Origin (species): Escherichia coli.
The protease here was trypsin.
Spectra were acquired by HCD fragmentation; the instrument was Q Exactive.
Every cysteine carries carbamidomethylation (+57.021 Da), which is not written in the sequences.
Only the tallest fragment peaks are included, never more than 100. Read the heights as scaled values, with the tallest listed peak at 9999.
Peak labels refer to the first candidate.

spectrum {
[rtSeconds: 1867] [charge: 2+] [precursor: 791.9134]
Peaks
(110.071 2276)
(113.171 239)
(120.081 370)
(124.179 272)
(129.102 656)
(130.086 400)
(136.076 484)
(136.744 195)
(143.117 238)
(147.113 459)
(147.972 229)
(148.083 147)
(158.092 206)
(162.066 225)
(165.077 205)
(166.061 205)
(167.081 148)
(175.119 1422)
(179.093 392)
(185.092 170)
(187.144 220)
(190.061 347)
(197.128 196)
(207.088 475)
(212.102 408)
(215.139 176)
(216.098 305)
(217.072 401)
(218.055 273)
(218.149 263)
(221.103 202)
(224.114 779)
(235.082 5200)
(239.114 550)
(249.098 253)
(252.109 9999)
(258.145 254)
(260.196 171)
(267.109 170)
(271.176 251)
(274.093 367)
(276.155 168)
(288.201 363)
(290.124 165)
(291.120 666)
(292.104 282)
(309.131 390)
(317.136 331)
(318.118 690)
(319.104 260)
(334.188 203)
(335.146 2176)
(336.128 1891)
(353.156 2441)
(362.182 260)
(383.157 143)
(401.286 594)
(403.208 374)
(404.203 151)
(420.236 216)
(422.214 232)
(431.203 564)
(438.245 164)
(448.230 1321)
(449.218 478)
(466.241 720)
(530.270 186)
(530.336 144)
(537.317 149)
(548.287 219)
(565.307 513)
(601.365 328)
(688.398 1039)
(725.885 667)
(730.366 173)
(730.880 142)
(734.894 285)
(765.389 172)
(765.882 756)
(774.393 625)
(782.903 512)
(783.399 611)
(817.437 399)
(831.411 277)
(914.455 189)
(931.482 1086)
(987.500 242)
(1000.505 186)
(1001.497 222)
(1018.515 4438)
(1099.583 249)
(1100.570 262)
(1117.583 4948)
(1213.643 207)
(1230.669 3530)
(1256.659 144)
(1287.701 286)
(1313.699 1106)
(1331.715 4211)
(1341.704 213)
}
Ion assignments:
ion	m/z
y1 +R	175.119
y2 +I	288.201
y3 +I	401.286
y5 +AE	601.365
y6 +S	688.398
y7 +E	817.437
y8 +N	931.482
y9 +S	1018.515
y10 +V	1117.583
y11 +I	1230.669
y12 +T	1331.715
y13++ +H	734.894
b2 +NH	252.109
b3 +T	353.156
b4 +I	466.241
b5 +V	565.307
y1-NH3	158.092
y2-NH3	271.176
y8-NH3	914.455
y9-H2O	1000.505
y9-NH3	1001.497
y10-H2O	1099.583
y11-NH3	1213.643
y12-H2O	1313.699
y13-H2O++	725.885
b2-NH3	235.082
b3-H2O	335.146
b3-NH3	336.128
b4-H2O	448.230
b4-NH3	449.218
b5-NH3	548.287
a2	224.114
a4	438.245
a5	537.317
precursor-H2O++	782.903
precursor-NH3++	783.399
int. TI-CO	187.144
int. TI-H2O	197.128
int. TI	215.139
int. HT-H2O	221.103
int. HT	239.114
imm(H)	110.071
Likeliest peptide: NHTIVSNESAEIIR (99%)
Formula: C66H111N21O24; Error: +0.7 ppm; Matched intensity: 76%; Bonds covered: 12 of 13; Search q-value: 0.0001; From protein: Glutathionyl-hydroquinone reductase YqjG (yqjG, P42620); Taxon: Escherichia coli